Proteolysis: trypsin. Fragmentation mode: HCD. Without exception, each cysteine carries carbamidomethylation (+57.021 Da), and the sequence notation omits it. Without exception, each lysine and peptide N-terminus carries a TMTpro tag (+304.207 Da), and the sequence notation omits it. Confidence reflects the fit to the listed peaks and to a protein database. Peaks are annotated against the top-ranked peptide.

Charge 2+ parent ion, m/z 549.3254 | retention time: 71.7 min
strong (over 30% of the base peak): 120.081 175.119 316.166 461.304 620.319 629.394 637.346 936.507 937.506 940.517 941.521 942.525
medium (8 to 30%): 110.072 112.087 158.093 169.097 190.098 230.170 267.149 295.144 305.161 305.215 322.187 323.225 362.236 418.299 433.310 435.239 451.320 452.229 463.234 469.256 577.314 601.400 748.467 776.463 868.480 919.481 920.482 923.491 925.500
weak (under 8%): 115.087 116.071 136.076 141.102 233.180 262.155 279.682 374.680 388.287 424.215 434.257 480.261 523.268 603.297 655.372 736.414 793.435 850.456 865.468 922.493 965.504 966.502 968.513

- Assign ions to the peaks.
  y1 +R at 175.119, y2 +F at 322.187, y3 +F at 469.256, y5 +PA at 637.346, y6 +V at 736.414, b1 +G at 362.236, b2 +V at 461.304, b4 +PA at 629.394, b5 +F at 776.463, y1-NH3 at 158.093, y2-NH3 at 305.161, y3-NH3 at 452.229, y4-NH3 at 523.268, y5-NH3 at 620.319, a2 at 433.310, a4 at 601.400, a5 at 748.467, internal PAF at 316.166, internal PAFF at 463.234, imm. R-NH3 at 112.087, imm. F at 120.081, whole tag at 305.215

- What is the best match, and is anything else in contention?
  GVPAFFR
Match probability: 99%

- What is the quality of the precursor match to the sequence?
  Since the calculated m/z is 549.3250, the error works out to +0.8 ppm.

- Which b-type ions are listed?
  b1, b2, b4 and b5.